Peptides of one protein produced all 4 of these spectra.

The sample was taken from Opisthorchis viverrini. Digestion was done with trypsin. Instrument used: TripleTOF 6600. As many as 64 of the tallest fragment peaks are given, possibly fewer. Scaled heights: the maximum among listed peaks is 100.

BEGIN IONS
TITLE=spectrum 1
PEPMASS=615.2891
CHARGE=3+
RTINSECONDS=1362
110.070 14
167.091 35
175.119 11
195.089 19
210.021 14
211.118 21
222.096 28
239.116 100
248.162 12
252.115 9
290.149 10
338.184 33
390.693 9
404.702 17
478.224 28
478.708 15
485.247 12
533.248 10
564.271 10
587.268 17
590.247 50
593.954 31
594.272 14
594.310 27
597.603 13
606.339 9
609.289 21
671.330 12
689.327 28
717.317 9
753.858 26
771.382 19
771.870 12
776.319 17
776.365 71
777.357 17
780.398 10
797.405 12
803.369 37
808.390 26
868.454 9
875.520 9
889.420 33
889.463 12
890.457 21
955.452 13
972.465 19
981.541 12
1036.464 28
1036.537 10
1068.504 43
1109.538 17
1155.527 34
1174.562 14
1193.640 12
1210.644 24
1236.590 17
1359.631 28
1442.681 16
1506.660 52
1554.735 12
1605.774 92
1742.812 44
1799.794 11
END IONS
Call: THVFWHM[Oxidation]LSVGNEDR
Probability correct: 99%
Other contenders: none
Peaks accounted for: 110.070 is imm(H), 175.119 is y1, 211.118 is a2, 239.116 is b2, 290.149 is y2, 338.184 is b3, 404.702 is b6^2+, 478.224 is b7^2+, 485.247 is b4, 587.268 is y10^2+, 590.247 is y5, 593.954 is prec-64^3+, 609.289 is prec-18^3+, 671.330 is b5, 689.327 is y6, 753.858 is y12^2+, 771.382 is y13-64^2+, 776.365 is y7, 780.398 is a6, 803.369 is y13^2+, 808.390 is b6, 889.420 is y8, 1036.464 is y9, 1068.504 is b8, 1109.538 is y10-64, 1155.527 is b9, 1236.590 is b10-18, 1359.631 is y11, 1442.681 is y12-64, 1506.660 is y12, 1554.735 is b13, 1605.774 is y13, 1742.812 is y14

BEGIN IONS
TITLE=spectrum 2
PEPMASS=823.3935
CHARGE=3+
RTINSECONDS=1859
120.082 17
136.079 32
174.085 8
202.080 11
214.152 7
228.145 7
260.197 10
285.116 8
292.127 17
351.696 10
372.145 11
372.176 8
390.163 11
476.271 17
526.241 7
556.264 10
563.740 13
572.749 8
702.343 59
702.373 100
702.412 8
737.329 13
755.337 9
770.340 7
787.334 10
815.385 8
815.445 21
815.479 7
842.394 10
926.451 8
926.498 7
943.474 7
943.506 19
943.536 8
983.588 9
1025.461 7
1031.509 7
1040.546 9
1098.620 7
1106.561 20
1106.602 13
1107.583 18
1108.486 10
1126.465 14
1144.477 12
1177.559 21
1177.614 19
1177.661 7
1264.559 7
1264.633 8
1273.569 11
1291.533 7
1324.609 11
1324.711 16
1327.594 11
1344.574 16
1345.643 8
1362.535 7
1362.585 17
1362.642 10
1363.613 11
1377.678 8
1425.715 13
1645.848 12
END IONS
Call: NSTSPNWQQTFAYQIPESELK
Probability correct: 99%
Other contenders: none
Peaks accounted for: 120.082 is imm(F), 136.079 is imm(Y), 174.085 is a2, 202.080 is b2, 260.197 is y2, 285.116 is b3-18, 292.127 is int. YQ, 372.145 is b4-18, 390.163 is b4, 476.271 is y4, 526.241 is int. PNWQ, 702.373 is y6, 787.334 is b7, 815.445 is y7, 926.498 is y8-17, 943.506 is y8, 1025.461 is b9-18, 1031.509 is y17-17^2+, 1106.561 is y9, 1177.559 is y20^2+, 1177.614 is y10, 1273.569 is b11-18, 1344.574 is b12-18, 1362.585 is b12, 1425.715 is y12

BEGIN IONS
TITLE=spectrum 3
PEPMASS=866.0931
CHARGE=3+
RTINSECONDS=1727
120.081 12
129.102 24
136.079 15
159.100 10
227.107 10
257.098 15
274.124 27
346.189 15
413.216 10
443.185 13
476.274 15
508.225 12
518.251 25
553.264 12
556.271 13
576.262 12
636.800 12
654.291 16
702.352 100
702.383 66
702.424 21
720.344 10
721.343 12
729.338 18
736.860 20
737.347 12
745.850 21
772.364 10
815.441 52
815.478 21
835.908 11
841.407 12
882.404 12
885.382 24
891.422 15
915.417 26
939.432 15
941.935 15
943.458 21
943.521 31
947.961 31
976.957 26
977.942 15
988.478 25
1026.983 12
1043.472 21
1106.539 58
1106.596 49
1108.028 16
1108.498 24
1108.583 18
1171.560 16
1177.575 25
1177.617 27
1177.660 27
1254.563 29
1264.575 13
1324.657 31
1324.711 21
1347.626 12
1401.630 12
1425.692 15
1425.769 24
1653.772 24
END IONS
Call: KNSTSPNWQQTFAYQIPESELK
Probability correct: 99%
Other contenders: none
Peaks accounted for: 120.081 is imm(F), 129.102 is y1-18, 136.079 is imm(Y), 413.216 is b4-18, 476.274 is y4, 518.251 is b5, 636.800 is b11^2+, 729.338 is b7, 736.860 is b13-18^2+, 737.347 is b13-17^2+, 745.850 is b13^2+, 815.441 is y7, 882.404 is b15-18^2+, 891.422 is b15^2+, 915.417 is b8, 939.432 is b16-17^2+, 943.521 is y8, 947.961 is b16^2+, 1043.472 is b9, 1171.560 is b10, 1177.575 is y20^2+, 1177.617 is y10, 1254.563 is b11-18, 1324.657 is y11, 1401.630 is b12-18, 1653.772 is b14

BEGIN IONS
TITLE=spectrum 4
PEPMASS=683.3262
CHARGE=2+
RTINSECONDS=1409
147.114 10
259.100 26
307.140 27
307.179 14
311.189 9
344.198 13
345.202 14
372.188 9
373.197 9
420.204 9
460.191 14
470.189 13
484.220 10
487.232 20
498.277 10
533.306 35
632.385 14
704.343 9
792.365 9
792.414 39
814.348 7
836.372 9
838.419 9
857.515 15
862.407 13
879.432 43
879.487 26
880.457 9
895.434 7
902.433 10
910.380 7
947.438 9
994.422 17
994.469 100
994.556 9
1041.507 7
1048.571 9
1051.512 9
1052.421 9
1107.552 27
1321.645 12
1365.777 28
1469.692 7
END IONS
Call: SGNLDSC[Carbamidomethyl]VLLC[Carbamidomethyl]K
Probability correct: 99%
Other contenders: none
Peaks accounted for: 147.114 is y1, 259.100 is b3, 307.140 is y2, 372.188 is b4, 470.189 is b5-17, 533.306 is y4, 632.385 is y5, 792.414 is y6, 862.407 is y7-17, 879.432 is y7, 994.469 is y8, 1041.507 is b10-18, 1107.552 is y9

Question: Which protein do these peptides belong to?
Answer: C2 domain-containing protein (T265_03149, A0A075A497).

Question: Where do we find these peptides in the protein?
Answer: KNSTSPNWQQTFAYQIPESELK (159-180), NSTSPNWQQTFAYQIPESELK (160-180), SGNLDSCVLLCK (315-326), THVFWHMLSVGNEDR (365-379).

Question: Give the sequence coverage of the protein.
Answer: In residues: 49 of 379, or 13%.